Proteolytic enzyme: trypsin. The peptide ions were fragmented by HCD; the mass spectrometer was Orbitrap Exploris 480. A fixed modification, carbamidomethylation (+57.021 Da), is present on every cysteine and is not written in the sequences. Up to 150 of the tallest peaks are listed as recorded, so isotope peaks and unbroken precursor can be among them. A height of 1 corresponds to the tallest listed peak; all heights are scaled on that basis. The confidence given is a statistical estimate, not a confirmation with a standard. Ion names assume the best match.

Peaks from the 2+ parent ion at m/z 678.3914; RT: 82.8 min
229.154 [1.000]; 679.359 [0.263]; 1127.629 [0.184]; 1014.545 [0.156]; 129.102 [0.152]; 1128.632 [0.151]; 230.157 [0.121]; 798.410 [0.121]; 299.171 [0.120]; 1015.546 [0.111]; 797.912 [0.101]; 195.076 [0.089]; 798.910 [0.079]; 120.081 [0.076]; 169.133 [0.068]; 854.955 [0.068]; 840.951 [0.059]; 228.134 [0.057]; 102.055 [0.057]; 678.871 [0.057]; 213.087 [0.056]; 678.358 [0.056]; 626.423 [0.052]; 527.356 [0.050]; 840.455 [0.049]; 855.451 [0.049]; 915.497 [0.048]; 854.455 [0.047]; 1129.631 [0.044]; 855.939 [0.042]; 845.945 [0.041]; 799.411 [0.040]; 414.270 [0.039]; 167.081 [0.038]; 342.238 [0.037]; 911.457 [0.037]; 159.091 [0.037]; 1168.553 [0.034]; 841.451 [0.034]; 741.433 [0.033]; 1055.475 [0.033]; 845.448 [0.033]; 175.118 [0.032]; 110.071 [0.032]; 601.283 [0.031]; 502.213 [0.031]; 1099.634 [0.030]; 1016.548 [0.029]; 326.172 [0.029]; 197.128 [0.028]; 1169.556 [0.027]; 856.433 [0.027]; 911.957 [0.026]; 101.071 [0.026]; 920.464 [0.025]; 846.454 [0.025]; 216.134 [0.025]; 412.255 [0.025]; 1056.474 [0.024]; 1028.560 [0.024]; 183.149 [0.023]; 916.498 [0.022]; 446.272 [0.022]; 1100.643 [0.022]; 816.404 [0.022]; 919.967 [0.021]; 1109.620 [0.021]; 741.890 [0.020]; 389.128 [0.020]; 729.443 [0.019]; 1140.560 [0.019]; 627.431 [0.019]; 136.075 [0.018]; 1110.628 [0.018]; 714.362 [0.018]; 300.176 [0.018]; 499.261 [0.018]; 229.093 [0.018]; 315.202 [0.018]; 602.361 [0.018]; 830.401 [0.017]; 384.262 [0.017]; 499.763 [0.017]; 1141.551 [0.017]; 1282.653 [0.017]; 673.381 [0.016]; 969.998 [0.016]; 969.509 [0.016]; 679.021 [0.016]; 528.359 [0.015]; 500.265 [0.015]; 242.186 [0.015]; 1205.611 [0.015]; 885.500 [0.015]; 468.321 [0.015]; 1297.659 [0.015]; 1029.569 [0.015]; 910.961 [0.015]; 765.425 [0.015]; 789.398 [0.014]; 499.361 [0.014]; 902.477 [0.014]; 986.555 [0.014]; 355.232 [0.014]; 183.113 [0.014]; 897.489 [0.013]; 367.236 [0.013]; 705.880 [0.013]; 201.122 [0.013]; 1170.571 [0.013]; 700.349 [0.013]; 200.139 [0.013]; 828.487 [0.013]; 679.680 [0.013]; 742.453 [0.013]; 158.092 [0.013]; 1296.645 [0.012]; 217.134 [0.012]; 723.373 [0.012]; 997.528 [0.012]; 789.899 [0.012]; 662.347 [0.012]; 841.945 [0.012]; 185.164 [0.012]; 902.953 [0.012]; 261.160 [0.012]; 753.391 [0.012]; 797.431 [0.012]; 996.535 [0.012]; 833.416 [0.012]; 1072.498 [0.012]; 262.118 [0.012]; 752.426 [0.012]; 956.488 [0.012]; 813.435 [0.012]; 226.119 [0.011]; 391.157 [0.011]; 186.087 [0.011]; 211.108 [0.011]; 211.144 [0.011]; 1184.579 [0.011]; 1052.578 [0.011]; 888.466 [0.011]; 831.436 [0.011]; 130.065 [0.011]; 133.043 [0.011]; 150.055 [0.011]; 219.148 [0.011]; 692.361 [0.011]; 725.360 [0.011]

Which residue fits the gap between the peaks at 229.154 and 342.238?
The difference is 113.084, which corresponds to leucine or isoleucine (L/I), residue mass 113.084.

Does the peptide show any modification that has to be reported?
No, none to report.

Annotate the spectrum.
229.15 is y2+, 1127.63 is b11+, 1014.55 is b10+, 1128.63 is b11+ iso1, 230.16 is y2+ iso1, 1015.55 is b10+ iso1, 102.06 is immonium E, 626.42 is b6+, 527.36 is b5+, 1129.63 is b11+ iso2, 414.27 is b4+, 342.24 is y3+, 1099.63 is a11+, 1016.55 is b10+ iso2, 216.13 is b2+, 1100.64 is a11+ iso1, 1109.62 is b11-H2O+, 389.13 is int DSGE, 627.43 is b6+ iso1, 1110.63 is b11-H2O+ iso1, 499.26 is b10-NH3++, 315.20 is b3+, 499.76 is b10-NH3++ iso1, 528.36 is b5+ iso1, 500.27 is b10-NH3++ iso2, 885.50 is b9+, 499.36 is a5+, 986.56 is a10+, 828.49 is b8+, 996.54 is b10-H2O+, 211.14 is y2-H2O+

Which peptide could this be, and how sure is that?
SKVVIVDSGELPL (99%)

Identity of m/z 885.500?
m/z 885.500 represents b9+, namely the first 9 residues (SKVVIVDSG), charge 1+.

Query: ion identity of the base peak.
The signal at m/z 229.154 corresponds to y2+, namely the last 2 residues (PL), charge 1+.

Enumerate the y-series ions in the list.
y2 and y3.

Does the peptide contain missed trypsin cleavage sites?
Yes; the enzyme missed 1, after K2.